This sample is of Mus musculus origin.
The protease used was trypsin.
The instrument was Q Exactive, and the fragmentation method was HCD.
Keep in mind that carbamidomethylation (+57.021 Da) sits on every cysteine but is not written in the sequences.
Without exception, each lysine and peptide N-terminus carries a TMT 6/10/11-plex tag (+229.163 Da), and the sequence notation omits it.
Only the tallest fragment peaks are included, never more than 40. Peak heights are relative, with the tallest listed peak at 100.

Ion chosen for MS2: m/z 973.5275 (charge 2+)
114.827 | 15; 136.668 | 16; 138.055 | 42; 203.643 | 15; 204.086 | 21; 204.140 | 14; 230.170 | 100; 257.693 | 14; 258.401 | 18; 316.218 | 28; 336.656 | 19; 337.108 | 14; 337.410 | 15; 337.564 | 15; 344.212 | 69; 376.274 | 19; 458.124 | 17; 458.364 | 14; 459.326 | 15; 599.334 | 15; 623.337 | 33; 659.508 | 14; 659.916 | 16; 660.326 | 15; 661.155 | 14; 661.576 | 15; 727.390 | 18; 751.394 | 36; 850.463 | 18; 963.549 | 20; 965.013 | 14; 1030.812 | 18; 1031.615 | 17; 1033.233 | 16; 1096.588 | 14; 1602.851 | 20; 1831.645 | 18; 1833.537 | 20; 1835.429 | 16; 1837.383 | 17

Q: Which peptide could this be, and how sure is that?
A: NPSAQQQLVQSCK
Confidence: 99%

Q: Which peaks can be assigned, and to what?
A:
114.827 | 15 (?); 136.668 | 16 (?); 138.055 | 42 (?); 203.643 | 15 (?); 204.086 | 21 (?); 204.140 | 14 (?); 230.170 | 100 (tag ion); 257.693 | 14 (?); 258.401 | 18 (?); 316.218 | 28 (a1); 336.656 | 19 (?); 337.108 | 14 (?); 337.410 | 15 (?); 337.564 | 15 (?); 344.212 | 69 (b1); 376.274 | 19 (y1); 458.124 | 17 (?); 458.364 | 14 (?); 459.326 | 15 (?); 599.334 | 15 (b4); 623.337 | 33 (y3); 659.508 | 14 (?); 659.916 | 16 (?); 660.326 | 15 (?); 661.155 | 14 (?); 661.576 | 15 (?); 727.390 | 18 (b5); 751.394 | 36 (y4); 850.463 | 18 (y5); 963.549 | 20 (y6); 965.013 | 14 (parent-NH3++); 1030.812 | 18 (?); 1031.615 | 17 (?); 1033.233 | 16 (?); 1096.588 | 14 (b8); 1602.851 | 20 (y12); 1831.645 | 18 (?); 1833.537 | 20 (?); 1835.429 | 16 (?); 1837.383 | 17 (?)

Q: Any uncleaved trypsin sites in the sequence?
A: None were missed.

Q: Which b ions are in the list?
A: b1, b4, b5 and b8.

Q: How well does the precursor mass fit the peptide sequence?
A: We calculate m/z 973.5301, so the error is -2.7 ppm.